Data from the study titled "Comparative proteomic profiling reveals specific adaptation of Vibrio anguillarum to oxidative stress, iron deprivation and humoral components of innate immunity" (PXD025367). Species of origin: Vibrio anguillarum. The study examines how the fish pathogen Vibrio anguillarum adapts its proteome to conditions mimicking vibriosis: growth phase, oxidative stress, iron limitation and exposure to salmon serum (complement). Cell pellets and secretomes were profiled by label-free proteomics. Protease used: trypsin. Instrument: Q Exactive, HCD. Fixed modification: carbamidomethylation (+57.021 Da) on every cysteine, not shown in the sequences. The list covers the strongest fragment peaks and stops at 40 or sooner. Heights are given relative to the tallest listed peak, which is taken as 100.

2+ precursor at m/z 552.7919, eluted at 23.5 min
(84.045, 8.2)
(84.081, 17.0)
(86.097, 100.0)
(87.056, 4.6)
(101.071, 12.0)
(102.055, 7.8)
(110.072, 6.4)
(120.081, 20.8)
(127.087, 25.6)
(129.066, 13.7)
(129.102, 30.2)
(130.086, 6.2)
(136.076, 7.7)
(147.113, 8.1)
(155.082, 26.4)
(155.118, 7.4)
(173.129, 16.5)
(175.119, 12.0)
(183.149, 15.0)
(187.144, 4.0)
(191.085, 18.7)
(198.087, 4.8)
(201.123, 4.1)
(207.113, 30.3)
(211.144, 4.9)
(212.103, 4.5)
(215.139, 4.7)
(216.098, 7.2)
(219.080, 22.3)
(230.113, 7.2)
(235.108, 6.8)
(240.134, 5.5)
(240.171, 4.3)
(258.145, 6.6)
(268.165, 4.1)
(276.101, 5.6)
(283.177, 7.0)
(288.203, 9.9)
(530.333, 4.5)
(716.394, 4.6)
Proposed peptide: M[Oxidation]AGLADIEIR (almost certain, 99%)
Calculated mass: 1103.5645 Da
Explained intensity: 43%
Cleavages seen: 6 of 9
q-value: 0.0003
Protein match: Phosphoheptose isomerase (lpcA, A0A191W5M0)
Residues: 152-161
Residues the ladder does not order: M1-A2, A5-D6, I7-E8
Peak labels: 175.12 y1, 288.20 y2, 530.33 y4, 716.39 y6, 219.08 b2, 276.10 b3, 155.08 b2-CH4SO, 212.10 b3-CH4SO, 191.09 a2, 84.05 Imm-E-H2O, 86.10 Imm-L/I, 102.06 Imm-E